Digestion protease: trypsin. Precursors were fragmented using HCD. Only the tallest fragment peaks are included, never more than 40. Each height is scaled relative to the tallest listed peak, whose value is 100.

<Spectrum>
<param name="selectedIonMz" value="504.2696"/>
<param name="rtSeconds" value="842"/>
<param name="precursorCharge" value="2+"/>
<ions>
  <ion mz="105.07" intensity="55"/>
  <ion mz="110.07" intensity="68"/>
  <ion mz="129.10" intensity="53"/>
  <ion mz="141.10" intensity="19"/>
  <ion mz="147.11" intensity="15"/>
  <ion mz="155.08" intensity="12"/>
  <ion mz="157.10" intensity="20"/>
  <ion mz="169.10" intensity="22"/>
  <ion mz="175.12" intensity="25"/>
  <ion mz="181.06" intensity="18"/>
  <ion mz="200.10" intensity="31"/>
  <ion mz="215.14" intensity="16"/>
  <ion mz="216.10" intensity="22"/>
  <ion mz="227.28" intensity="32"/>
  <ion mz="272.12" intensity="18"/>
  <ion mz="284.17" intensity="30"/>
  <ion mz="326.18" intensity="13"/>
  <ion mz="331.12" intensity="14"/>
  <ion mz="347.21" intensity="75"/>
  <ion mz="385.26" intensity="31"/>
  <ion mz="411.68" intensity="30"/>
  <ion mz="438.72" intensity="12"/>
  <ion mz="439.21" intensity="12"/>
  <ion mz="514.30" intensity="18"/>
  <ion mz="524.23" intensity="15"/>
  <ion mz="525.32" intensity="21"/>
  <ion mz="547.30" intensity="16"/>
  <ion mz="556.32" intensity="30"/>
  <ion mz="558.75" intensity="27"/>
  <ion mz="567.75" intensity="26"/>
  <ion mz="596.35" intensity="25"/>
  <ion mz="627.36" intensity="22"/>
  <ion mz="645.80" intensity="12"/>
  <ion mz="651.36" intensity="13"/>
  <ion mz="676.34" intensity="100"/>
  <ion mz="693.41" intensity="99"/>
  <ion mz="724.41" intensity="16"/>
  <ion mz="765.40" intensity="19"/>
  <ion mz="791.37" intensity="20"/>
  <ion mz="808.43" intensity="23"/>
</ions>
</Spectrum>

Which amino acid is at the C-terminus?
It is arginine (R).

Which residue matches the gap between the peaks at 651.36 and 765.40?
The spacing of 114.04 matches asparagine (N), whose residue mass is 114.04.

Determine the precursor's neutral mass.
It is 1006.525 Da, since (m/z − 1.00728) × 2 gives that value.

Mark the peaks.
110.07 (immonium H), 175.12 (y1), 215.14 (a2), 326.18 (y5++), 385.26 (y3), 438.72 (y7-H2O++), 439.21 (y7-NH3++), 514.30 (y4), 651.36 (y5), 765.40 (y6)

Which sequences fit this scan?
IENHEPLR
Conf.: almost certain
Runners-up: none close

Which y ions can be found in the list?
y1, y3, y4, y5 and y6.

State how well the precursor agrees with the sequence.
The deviation from the calculated m/z of 504.2671 is +5.0 ppm.

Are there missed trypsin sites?
None present.

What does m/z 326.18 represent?
Peak m/z 326.18 -> y5++: the last 5 residues (HEPLR), charge 2+.